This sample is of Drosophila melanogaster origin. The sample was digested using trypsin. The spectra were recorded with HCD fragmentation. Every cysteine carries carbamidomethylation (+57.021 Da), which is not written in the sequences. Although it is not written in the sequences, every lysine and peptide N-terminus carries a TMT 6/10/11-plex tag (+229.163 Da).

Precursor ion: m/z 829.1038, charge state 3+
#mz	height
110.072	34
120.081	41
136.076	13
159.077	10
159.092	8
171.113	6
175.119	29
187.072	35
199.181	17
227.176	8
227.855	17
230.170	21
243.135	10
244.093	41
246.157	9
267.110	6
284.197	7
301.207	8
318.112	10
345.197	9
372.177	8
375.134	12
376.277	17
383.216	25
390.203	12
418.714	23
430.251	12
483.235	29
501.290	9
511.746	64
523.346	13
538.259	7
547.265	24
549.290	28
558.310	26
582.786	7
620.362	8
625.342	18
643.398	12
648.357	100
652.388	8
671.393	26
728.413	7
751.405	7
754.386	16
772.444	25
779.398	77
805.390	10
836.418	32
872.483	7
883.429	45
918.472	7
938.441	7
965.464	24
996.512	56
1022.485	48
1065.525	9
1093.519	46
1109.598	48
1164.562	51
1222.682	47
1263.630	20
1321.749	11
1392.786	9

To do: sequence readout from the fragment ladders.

The precursor has m/z 829.1038 and charge 3+, which gives a neutral mass of 2484.290 Da.

The y series is read from the C-terminus and starts from water plus a proton (19.018):
y1 175.119: +156.101 = R
y2 246.157: +71.038 = A
y3 383.216: +137.059 = H
y5 625.342: +242.126 = a gap (could be E + L/I, in either order)
y6 754.386: +129.044 = E
y7 883.429: +129.043 = E
y8 996.512: +113.083 = L/I
y9 1109.598: +113.086 = L/I
y10 1222.682: +113.084 = L/I
y11 1321.749: +99.067 = V
y12 1392.786: +71.037 = A
Whole peptide (MH+) minus the last y ion: 1092.51 = unidentified residues

b series, read from the N-terminus, starting from a proton (1.007):
b1 345.197: +344.190 = D with the terminal +229.16
b3 549.290: +204.093 = a gap (could be F + G, in either order)
b4 648.357: +99.067 = V
b5 779.398: +131.041 = M
b6 836.418: +57.020 = G
b7 965.464: +129.046 = E
b8 1022.485: +57.021 = G
b9 1093.519: +71.034 = A
b10 1164.562: +71.043 = A
b11 1263.630: +99.068 = V

Partial sequence: D<204.093>VMGEGAAVLLLEE<242.126>HAR. L stands for leucine or isoleucine, which have the same mass.

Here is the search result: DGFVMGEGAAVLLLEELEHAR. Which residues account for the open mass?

GF accounts for the 204.093 gap (calc. 204.090).
LE accounts for the 242.126 gap (calc. 242.127).
The peptide's calculated mass is 2484.289 Da.

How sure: high, 99%
Assignments:
| m/z | ion |
|---|---|
| 110.072 | H immonium |
| 120.081 | F immonium |
| 159.077 | int. GE-CO |
| 171.113 | int. AV |
| 175.119 | y1 |
| 187.072 | int. GE |
| 199.181 | int. LL-CO |
| 227.176 | int. LL |
| 230.170 | intact tag |
| 243.135 | int. LE |
| 244.093 | int. GEG |
| 246.157 | y2 |
| 267.110 | int. EH |
| 284.197 | int. AVL |
| 318.112 | int. MGE |
| 345.197 | b1 |
| 372.177 | int. LEE |
| 375.134 | int. MGEG |
| 383.216 | y3 |
| 549.290 | b3 |
| 620.362 | a4 |
| 625.342 | y5 |
| 648.357 | b4 |
| 751.405 | a5 |
| 754.386 | y6 |
| 779.398 | b5 |
| 836.418 | b6 |
| 883.429 | y7 |
| 965.464 | b7 |
| 996.512 | y8 |
| 1022.485 | b8 |
| 1065.525 | a9 |
| 1093.519 | b9 |
| 1109.598 | y9 |
| 1164.562 | b10 |
| 1222.682 | y10 |
| 1263.630 | b11 |
| 1321.749 | y11 |
| 1392.786 | y12 |